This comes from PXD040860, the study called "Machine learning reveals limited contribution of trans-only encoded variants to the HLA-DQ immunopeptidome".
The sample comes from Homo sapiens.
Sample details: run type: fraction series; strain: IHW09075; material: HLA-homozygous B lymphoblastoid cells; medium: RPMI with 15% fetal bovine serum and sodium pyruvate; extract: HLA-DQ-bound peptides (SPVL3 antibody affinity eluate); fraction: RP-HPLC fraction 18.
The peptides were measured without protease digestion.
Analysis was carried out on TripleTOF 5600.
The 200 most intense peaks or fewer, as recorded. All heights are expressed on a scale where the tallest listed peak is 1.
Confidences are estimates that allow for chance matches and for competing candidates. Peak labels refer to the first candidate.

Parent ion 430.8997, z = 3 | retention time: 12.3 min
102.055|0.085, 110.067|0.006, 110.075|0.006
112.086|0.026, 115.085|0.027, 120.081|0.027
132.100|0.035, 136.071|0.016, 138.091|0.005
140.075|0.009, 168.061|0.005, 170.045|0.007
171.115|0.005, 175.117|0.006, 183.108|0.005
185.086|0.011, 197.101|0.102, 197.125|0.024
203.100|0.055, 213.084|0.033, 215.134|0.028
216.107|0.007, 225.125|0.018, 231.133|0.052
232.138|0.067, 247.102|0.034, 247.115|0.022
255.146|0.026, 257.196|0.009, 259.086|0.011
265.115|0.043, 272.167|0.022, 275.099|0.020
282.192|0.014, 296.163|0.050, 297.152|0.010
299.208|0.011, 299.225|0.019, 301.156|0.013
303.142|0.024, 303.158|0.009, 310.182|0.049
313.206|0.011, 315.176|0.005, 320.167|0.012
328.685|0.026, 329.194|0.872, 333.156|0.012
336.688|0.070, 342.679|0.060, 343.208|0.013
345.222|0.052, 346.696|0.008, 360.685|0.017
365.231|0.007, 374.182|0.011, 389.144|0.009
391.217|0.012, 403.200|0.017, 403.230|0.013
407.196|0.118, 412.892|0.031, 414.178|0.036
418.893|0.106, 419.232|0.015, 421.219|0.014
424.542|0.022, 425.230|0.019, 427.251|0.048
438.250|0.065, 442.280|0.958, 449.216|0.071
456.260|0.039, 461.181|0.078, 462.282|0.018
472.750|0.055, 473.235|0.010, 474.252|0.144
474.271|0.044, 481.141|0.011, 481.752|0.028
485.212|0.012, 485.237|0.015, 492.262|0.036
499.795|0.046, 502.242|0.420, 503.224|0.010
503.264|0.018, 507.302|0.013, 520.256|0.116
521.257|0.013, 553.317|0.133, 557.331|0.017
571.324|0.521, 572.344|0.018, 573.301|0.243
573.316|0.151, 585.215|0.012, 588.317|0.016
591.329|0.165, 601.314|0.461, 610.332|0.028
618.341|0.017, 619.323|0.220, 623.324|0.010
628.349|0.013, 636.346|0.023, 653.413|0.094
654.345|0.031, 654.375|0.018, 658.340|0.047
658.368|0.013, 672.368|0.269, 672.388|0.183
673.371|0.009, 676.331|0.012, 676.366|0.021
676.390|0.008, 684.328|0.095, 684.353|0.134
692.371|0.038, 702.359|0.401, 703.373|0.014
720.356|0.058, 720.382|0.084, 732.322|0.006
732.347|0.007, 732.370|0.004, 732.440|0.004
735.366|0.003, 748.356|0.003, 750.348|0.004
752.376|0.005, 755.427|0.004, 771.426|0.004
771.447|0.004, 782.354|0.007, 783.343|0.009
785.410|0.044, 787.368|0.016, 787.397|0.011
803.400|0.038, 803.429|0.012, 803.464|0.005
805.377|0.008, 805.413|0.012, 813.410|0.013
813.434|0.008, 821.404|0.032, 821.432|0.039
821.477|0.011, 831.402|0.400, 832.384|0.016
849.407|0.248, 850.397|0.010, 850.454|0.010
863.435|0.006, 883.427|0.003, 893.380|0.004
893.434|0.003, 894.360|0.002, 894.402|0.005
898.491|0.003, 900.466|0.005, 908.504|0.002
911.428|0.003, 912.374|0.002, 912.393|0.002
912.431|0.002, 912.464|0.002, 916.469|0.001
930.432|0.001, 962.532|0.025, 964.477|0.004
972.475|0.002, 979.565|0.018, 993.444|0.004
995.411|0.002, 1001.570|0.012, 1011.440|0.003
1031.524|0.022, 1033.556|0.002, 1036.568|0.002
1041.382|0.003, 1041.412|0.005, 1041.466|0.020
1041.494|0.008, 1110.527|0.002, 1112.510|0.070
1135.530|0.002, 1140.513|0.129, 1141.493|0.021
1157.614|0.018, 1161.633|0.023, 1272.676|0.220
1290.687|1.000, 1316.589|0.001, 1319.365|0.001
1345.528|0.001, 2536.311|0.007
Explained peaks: 272.167 (y2) | 329.194 (y3) | 442.280 (y4) | 571.324 (y5) | 672.368 (y6) | 336.688 (y6^2) | 771.447 (y7) | 499.795 (y9^2) | 1161.633 (y10) | 449.216 (b3) | 520.256 (b4) | 619.323 (b5) | 720.356 (b6) | 360.685 (b6^2) | 849.407 (b7) | 481.752 (b8^2) | 588.317 (b10^2) | 255.146 (y2-NH3) | 553.317 (y5-H2O) | 654.345 (y6-H2O) | 275.099 (b2-H2O) | 216.107 (b3-H2O^2) | 502.242 (b4-H2O) | 503.224 (b4-NH3) | 601.314 (b5-H2O) | 301.156 (b5-H2O^2) | 702.359 (b6-H2O) | 831.402 (b7-H2O) | 832.384 (b7-NH3) | 472.750 (b8-H2O^2) | 473.235 (b8-NH3^2) | 1157.614 (b10-H2O) | 102.055 (a1) | 265.115 (a2) | 421.219 (a3) | 492.262 (a4) | 591.329 (a5) | 692.371 (a6) | 425.230 (parent-NH3^3) | 1290.687 (parent) | 171.115 (internal-AV) | 320.167 (internal-YR) | 456.260 (internal-ELGR) | 112.086 (imm(R-NH3)) | 521.257 (b4 iso1) | 673.371 (y6 iso1) | 703.373 (b6-H2O iso1) | 850.397 (b7 iso1)
Match: EYRAVTELGRP
Assignment confidence: confident, 99%
Chemical formula: C56H91N17O18
Precursor mass error: +3.5 ppm
Intensity explained: 64%
Cleavages seen: 10 of 10
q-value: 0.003
Measured neutral mass: 1289.677 Da